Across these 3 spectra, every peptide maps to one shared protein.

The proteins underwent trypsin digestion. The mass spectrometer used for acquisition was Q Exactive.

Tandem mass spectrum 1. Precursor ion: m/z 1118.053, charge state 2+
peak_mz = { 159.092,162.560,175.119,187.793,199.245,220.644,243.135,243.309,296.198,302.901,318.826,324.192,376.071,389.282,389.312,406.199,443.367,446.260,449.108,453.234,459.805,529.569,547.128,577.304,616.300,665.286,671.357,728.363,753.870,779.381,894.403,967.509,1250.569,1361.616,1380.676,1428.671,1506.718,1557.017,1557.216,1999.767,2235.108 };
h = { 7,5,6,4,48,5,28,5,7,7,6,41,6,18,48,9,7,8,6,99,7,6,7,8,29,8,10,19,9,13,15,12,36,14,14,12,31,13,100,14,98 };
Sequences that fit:
  [Gln->pyro-Glu]-QVIEYLKQENIDAMMEAVK (confidence 0.99)
What each peak is:
296.198 → a3
324.192 → b3
406.199 → int. IEY
446.260 → y4
453.234 → b4
577.304 → y5
616.300 → b5
671.357 → b11^2+
753.870 → y13^2+
779.381 → y7
894.403 → y8
967.509 → b8-18
1250.569 → y11
1361.616 → y12-17
1506.718 → y13
2235.108 → parent

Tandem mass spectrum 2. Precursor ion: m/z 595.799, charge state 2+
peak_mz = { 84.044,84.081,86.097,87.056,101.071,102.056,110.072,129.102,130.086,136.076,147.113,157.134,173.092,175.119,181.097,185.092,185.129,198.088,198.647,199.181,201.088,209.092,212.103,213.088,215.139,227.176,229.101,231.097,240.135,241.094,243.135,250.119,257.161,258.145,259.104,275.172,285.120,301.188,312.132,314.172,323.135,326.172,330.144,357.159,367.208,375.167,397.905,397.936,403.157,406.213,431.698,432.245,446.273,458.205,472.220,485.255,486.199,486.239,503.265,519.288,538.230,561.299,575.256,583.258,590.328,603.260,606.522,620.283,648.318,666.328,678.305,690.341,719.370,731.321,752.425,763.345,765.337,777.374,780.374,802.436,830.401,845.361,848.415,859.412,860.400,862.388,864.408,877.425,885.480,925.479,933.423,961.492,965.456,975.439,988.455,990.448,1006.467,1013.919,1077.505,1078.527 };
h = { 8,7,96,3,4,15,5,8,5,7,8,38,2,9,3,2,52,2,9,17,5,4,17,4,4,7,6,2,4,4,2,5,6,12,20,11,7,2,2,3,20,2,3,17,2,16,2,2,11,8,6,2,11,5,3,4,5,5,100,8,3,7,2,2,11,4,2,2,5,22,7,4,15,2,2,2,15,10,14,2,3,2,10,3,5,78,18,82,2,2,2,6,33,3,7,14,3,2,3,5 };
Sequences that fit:
  LAEPNYPMQK (confidence 0.99)
What each peak is:
84.044 → immonium E-18
84.081 → immonium K-17
86.097 → immonium L/I
87.056 → immonium N
101.071 → immonium Q
102.056 → immonium E
129.102 → y1-18
130.086 → y1-17
136.076 → immonium Y
147.113 → y1
157.134 → a2
173.092 → int. AE-28
185.129 → b2
201.088 → int. AE
212.103 → int. PN
229.101 → int. PM
257.161 → y2-18
258.145 → y2-17
275.172 → y2
314.172 → b3
357.159 → int. PMQ
375.167 → int. PNY
406.213 → y3
472.220 → int. PNYP
485.255 → y4-18
486.239 → y4-17
503.265 → y4
603.260 → int. PNYPM
666.328 → y5
731.321 → int. PNYPMQ
763.345 → y6-17
780.374 → y6
860.400 → y7-17
877.425 → y7
988.455 → y8-18
1006.467 → y8
1077.505 → y9
Likely co-fragmented peptide: SNGAPSGEWMR [z=2] - y1 175.119, b3 259.104, b4 330.144, y5 678.305, y6 765.337, y7 862.388, y8 933.423, y9 990.448

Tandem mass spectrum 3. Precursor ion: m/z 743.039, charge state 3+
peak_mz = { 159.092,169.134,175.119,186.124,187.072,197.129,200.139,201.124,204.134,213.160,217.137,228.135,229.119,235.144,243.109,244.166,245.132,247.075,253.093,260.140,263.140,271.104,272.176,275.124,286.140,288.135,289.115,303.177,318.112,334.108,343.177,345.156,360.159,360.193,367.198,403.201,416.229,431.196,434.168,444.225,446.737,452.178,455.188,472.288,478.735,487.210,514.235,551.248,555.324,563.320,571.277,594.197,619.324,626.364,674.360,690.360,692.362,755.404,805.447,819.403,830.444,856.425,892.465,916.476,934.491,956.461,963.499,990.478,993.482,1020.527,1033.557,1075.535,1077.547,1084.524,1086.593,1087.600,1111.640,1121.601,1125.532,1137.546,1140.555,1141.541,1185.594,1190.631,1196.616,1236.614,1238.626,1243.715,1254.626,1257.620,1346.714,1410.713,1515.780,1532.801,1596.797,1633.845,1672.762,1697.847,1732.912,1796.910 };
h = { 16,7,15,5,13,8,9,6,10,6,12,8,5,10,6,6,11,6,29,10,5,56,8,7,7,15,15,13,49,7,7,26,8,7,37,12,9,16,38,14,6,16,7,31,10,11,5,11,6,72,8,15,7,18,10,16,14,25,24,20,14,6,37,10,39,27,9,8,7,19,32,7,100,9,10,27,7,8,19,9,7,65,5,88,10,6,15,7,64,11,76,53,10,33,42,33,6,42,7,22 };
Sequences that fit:
  ADMLVTWGVLGGAHEAM[Oxidation]PTVR (confidence 0.99)
What each peak is:
159.092 → immonium W
175.119 → y1
187.072 → b2
228.135 → y4-17^2+
318.112 → b3
343.177 → int. WGV
345.156 → int. TWG
360.159 → int. DML
403.201 → a4
431.196 → b4
444.225 → int. VTWG
446.737 → y8-64^2+
472.288 → y4
478.735 → y8^2+
555.324 → y5-64
571.277 → y11^2+
619.324 → y5
626.364 → y6-64
690.360 → y6
755.404 → y7-64
819.403 → y7
892.465 → y8-64
956.461 → y8
963.499 → y9-64
1020.527 → y10-64
1077.547 → y11-64
1084.524 → y10
1141.541 → y11
1190.631 → y12-64
1236.614 → y12-18
1254.626 → y12
1346.714 → y14-64
1410.713 → y14
1532.801 → y15-64
1596.797 → y15
1633.845 → y16-64
1697.847 → y16
1732.912 → y17-64
1796.910 → y17

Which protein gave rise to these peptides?
Lipoprotein (FUT82_13940, A0A0B7GWM5, Treponema phagedenis).

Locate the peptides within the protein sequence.
LAEPNYPMQK (27-36), ADMLVTWGVLGGAHEAMPTVR (121-141), QVIEYLKQENIDAMMEAVK (183-201).

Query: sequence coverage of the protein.
50 of 236 residues; coverage 21%.